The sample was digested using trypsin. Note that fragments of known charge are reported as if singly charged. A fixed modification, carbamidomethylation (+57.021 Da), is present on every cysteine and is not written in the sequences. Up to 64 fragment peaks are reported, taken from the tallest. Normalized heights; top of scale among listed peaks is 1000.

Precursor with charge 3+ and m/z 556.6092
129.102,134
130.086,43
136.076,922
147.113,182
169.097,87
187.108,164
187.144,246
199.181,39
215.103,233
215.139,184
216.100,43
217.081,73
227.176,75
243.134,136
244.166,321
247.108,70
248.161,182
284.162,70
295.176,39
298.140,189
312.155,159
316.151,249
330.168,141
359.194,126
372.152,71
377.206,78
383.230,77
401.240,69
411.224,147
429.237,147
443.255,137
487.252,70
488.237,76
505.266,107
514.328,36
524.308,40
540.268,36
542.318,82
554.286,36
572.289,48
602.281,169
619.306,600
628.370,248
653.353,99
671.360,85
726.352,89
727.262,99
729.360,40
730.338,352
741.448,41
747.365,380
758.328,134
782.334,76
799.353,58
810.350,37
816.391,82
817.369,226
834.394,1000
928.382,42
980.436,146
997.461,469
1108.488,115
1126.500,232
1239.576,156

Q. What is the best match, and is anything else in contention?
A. VDTILEYSQNQETK, 99%

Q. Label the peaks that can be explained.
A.
129.102	y1-H2O
130.086	y1-NH3
136.076	imm. Y
147.113	y1
187.108	a2
187.144	internal TI-CO
199.181	internal IL-CO
215.103	b2
215.139	internal TI
216.100	internal SQ
217.081	internal DT
227.176	internal IL
243.134	internal LE
248.161	y2
298.140	b3-H2O
312.155	internal DTI-H2O
316.151	b3
330.168	internal DTI
359.194	y3-H2O
372.152	internal NQE
377.206	y3
401.240	a4
411.224	b4-H2O
429.237	b4
487.252	y4-H2O
488.237	y4-NH3
505.266	y4
514.328	a5
524.308	b5-H2O
542.318	b5
602.281	y5-NH3
619.306	y5
653.353	b6-H2O
671.360	b6
729.360	y6-H2O
730.338	y6-NH3
747.365	y6
816.391	y7-H2O
817.369	y7-NH3
834.394	y7
980.436	y8-NH3
997.461	y8
1108.488	y9-H2O
1126.500	y9
1239.576	y10

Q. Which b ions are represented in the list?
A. b2, b3, b4, b5 and b6.

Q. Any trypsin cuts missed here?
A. None.